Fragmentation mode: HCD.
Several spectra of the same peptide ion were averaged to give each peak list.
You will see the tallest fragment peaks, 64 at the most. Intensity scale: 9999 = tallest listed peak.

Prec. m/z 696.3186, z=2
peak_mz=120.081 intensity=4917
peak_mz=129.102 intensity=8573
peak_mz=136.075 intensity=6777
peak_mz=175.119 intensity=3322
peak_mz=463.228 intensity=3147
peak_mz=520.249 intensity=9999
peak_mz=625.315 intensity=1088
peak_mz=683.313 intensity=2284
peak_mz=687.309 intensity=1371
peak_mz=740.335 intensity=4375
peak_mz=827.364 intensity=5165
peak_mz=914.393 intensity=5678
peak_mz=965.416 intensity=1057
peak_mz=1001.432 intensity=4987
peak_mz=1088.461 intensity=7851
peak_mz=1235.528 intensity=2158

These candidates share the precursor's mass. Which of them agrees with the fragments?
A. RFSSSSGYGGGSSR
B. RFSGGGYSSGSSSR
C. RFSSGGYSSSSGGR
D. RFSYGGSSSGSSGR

Final answer: A, RFSSSSGYGGGSSR. In terms of matched b and y ions, the counts are 10 for A, 4 for B, 6 for C and 5 for D.

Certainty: 99%
Interpreted peaks: 120.081: Imm-F, 136.075: Imm-Y, 175.119: y1, 463.228: y5, 520.249: y6, 683.313: y7, 687.309: precursor-H2O^2+, 740.335: y8, 827.364: y9, 914.393: y10, 1001.432: y11, 1088.461: y12, 1235.528: y13